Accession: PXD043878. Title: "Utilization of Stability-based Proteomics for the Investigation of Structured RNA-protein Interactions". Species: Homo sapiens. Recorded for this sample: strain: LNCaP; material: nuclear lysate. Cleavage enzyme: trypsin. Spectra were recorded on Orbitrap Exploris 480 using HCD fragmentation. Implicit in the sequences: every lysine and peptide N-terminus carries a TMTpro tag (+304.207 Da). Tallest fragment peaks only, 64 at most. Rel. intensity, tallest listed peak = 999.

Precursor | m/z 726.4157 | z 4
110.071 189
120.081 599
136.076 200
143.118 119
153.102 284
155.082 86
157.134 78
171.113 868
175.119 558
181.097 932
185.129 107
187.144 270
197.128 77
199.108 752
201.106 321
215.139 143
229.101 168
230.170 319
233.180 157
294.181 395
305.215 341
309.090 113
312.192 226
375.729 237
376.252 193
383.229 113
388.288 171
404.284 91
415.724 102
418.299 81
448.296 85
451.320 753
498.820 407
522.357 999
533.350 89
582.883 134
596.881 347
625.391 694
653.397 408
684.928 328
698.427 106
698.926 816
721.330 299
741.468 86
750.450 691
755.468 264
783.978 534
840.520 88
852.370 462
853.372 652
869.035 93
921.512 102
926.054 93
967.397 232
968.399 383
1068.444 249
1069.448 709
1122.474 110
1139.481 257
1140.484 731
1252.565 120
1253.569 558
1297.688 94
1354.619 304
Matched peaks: 120.081 is F immonium | 305.215 is intact tag | 375.729 is y4++ | 376.252 is b1+ | 448.296 is b3++ | 451.320 is y1+ | 498.820 is b4++ | 522.357 is y2+ | 596.881 is b6++ | 625.391 is b7++ | 653.397 is y3+ | 698.926 is b8++ | 750.450 is y4+ | 755.468 is b9++ | 783.978 is b10++ | 840.520 is b11++ | 869.035 is b12++ | 921.512 is y6+ | 926.054 is b13++
Rank 1: ASKTPVGFIGLGNMGNPMAK
Confidence: secure
Monoisotopic mass: 2901.6390 Da
Precursor error: -1.8 ppm
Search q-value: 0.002
Taxon: Homo sapiens
Termini: one end was not made by the enzyme
Order not fixed by the main ion series: S2-K3, P5-V6, G15-N16